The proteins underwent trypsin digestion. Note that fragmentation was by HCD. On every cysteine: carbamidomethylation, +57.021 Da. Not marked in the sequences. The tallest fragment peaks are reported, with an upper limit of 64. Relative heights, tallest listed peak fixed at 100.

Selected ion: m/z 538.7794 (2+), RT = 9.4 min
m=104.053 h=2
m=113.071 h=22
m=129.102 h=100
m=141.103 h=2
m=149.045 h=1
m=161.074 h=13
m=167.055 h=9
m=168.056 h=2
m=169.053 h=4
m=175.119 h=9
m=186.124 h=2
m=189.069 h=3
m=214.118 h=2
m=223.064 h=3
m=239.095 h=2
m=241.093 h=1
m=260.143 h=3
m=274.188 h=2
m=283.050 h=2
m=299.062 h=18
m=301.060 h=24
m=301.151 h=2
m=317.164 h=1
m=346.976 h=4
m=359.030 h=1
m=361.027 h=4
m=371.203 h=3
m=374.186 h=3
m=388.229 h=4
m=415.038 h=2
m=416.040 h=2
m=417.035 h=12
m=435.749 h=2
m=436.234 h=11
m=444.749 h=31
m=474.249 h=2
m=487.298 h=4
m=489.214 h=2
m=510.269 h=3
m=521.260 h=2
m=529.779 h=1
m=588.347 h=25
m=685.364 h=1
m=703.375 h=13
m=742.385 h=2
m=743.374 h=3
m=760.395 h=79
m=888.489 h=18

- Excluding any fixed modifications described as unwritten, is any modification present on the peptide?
  No, nothing to report.

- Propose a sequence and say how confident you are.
  #1 GMKGDTVNVR (confident)

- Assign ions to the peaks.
  104.053: imm. M | 161.074: a2 | 175.119: y1 | 186.124: KG internal | 189.069: b2 | 214.118: VN internal | 260.143: MK internal | 274.188: y2 | 301.151: KGD internal | 317.164: b3 | 371.203: y3-NH3 | 374.186: b4 | 388.229: y3 | 436.234: y8-NH3^2+ | 444.749: y8^2+ | 487.298: y4 | 489.214: b5 | 510.269: y9^2+ | 529.779: p-H2O^2+ | 588.347: y5 | 685.364: y6-H2O | 703.375: y6 | 742.385: y7-H2O | 743.374: y7-NH3 | 760.395: y7 | 888.489: y8

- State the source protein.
  Outer dense fiber protein 2 (ODF2, Q5BJF6), residues 47 to 56.

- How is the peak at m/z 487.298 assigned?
  The ion observed at m/z 487.298 is y4. It represents the last 4 residues (VNVR), charge 1+.

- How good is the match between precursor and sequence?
  Against the calculated m/z of 538.7795, the error is -0.2 ppm.